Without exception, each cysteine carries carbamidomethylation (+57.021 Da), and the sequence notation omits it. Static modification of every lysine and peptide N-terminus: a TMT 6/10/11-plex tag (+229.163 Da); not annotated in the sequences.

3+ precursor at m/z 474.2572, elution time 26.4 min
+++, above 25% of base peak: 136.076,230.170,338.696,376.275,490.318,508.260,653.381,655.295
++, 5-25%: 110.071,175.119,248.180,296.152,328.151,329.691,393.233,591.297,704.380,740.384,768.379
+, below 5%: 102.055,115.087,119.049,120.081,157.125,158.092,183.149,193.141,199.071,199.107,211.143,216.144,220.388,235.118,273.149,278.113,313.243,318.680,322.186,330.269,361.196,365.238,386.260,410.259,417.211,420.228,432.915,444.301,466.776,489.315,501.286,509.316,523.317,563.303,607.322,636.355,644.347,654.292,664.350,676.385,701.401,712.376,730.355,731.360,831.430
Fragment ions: 136.076 [immonium Y]; 230.170 [cleaved tag]; 278.113 [internal YN]; 318.680 [y(3)-NH3++]; 365.238 [a(1)]; 376.275 [y(1)]; 393.233 [b(1)]; 490.318 [y(2)]; 508.260 [b(2)]; 591.297 [b(3)-CH4SO]; 636.355 [y(3)-NH3]; 653.381 [y(3)]; 655.295 [b(3)]; 704.380 [b(4)-CH4SO]; 740.384 [a(4)]; 768.379 [b(4)]
Assignment: YDM(+15.99)IYNK [0.99]
Modified residues: oxidation on M3
Formula: C59[13C]8H103N11[15N]2O18S
Share of listed intensity explained: 69%
Species: Oceanidesulfovibrio marinus
Neutral mass: 1419.750 Da

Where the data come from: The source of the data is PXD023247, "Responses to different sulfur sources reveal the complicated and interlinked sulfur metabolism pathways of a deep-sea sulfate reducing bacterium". Source organism: Oceanidesulfovibrio marinus. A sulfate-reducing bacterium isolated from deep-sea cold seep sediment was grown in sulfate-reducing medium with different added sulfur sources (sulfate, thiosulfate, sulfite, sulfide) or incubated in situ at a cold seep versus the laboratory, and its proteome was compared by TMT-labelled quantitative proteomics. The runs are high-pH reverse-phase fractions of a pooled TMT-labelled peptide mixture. The sample: run type: fraction series; strain: CS1; material: cells. Proteolysis: trypsin. Instrument: Q Exactive Plus (fragmentation by HCD).